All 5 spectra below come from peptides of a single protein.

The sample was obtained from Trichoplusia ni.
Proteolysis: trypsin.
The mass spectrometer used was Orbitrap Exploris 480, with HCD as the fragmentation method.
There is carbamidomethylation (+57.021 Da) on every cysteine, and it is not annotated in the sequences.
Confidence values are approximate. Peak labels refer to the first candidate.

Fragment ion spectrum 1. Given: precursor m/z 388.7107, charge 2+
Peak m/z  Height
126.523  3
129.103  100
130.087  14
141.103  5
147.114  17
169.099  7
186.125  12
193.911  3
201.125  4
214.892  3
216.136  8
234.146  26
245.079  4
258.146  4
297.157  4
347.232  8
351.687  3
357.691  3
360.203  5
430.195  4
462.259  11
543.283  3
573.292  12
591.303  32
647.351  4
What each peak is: {"147.11": "y1", "234.15": "y2", "347.23": "y3", "462.26": "y4", "591.30": "y5", "360.20": "y6++", "186.13": "b2", "430.20": "b4", "543.28": "b5", "129.10": "y1-H2O", "130.09": "y1-NH3", "216.14": "y2-H2O", "573.29": "y5-H2O", "351.69": "y6-NH3++", "169.10": "b2-NH3", "297.16": "b3-H2O", "201.13": "internal-LS", "245.08": "internal-ED", "258.15": "internal-KE"}
Rank 1: GKEDLSK (prob. 99%)

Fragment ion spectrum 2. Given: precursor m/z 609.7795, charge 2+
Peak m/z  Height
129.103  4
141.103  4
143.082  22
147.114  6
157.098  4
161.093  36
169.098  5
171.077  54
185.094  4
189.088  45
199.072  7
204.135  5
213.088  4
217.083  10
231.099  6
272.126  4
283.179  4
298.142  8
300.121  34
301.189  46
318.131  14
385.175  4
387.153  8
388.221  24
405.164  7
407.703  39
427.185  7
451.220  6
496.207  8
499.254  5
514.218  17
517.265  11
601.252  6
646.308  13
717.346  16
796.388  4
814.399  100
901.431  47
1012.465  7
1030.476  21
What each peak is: {"147.11": "y1", "204.14": "y2", "301.19": "y3", "388.22": "y4", "517.27": "y5", "646.31": "y6", "717.35": "y7", "814.40": "y8", "407.70": "y8++", "901.43": "y9", "451.22": "y9++", "1030.48": "y10", "189.09": "b2", "318.13": "b3", "405.16": "b4", "129.10": "y1-H2O", "283.18": "y3-H2O", "499.25": "y5-H2O", "796.39": "y8-H2O", "1012.47": "y10-H2O", "171.08": "b2-H2O", "300.12": "b3-H2O", "387.15": "b4-H2O", "161.09": "a2", "141.10": "internal-PA-CO", "157.10": "internal-SP-CO", "169.10": "internal-PA", "185.09": "internal-SP", "199.07": "internal-ES-H2O", "213.09": "internal-TE-H2O", "217.08": "internal-ES", "231.10": "internal-TE", "298.14": "internal-PAE", "385.18": "internal-ESPA", "427.19": "internal-PAEE", "514.22": "internal-PAEES"}
Rank 1: STESPAEESPGK (prob. 99%)

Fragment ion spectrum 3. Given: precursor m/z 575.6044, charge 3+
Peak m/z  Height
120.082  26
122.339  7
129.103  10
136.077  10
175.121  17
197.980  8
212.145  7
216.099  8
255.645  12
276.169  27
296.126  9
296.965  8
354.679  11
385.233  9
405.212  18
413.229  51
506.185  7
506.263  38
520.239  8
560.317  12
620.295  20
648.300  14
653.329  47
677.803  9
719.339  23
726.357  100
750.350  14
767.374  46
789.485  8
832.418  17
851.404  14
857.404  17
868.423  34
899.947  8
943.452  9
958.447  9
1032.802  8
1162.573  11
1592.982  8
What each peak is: {"175.12": "y1", "276.17": "y2", "405.21": "y3", "506.26": "y4", "653.33": "y5", "767.37": "y6", "868.42": "y7", "413.23": "b5", "255.65": "b6++", "726.36": "b8", "857.40": "b9", "958.45": "b10", "750.35": "y6-NH3", "354.68": "b8-H2O++", "385.23": "a5", "216.10": "internal-TN", "120.08": "imm. F"}
Rank 1: GRGAAPTDMTNFTETR (prob. 99%)

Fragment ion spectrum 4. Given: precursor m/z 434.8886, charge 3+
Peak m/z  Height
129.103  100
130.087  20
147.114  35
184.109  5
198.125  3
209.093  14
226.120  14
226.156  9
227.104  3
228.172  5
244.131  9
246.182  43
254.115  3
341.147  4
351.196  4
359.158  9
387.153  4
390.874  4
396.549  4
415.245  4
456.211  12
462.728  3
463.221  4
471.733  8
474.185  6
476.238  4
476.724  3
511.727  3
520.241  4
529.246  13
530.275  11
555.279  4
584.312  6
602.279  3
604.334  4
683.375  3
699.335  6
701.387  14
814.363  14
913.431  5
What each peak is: {"147.11": "y1", "246.18": "y2", "476.24": "y4", "604.33": "y5", "701.39": "y6", "351.20": "y6++", "415.25": "y7++", "530.28": "y9++", "396.55": "y10+++", "244.13": "b2", "359.16": "b3", "474.19": "b4", "602.28": "b5", "699.34": "b6", "471.73": "b8++", "529.25": "b9++", "129.10": "y1-H2O", "130.09": "y1-NH3", "228.17": "y2-H2O", "683.38": "y6-H2O", "226.12": "b2-H2O", "227.10": "b2-NH3", "341.15": "b3-H2O", "462.73": "b8-H2O++", "463.22": "b8-NH3++", "520.24": "b9-H2O++", "226.16": "internal-KP", "456.21": "internal-DDKP", "555.28": "internal-PKDDV"}
Rank 1: DKDDKPKDDVK (prob. 99%)

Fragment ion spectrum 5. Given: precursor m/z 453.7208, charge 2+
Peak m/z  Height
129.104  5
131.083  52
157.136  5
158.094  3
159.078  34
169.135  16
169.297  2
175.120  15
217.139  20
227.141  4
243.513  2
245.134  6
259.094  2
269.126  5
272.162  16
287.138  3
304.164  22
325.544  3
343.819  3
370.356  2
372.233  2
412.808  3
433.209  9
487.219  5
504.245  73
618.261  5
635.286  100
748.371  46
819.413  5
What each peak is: {"175.12": "y1", "304.16": "y2", "433.21": "y3", "504.25": "y4", "635.29": "y5", "748.37": "y6", "819.41": "y7", "159.08": "b2", "272.16": "b3", "158.09": "y1-NH3", "287.14": "y2-NH3", "487.22": "y4-NH3", "618.26": "y5-NH3", "131.08": "a2", "217.14": "internal-LM-CO", "245.13": "internal-LM", "259.09": "internal-EE"}
Rank 1: SALMAEER (prob. 99%)

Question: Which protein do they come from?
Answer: Zinc finger protein 608-like isoform X1 (LOC113505134, A0A7E5WT87).

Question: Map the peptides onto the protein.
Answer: GRGAAPTDMTNFTETR (354-369), SALMAEER (579-586), STESPAEESPGK (588-599), GKEDLSK (666-672), DKDDKPKDDVK (833-843).

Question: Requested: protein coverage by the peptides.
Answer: The peptides include 54 of the 1025 residues of the protein (5%).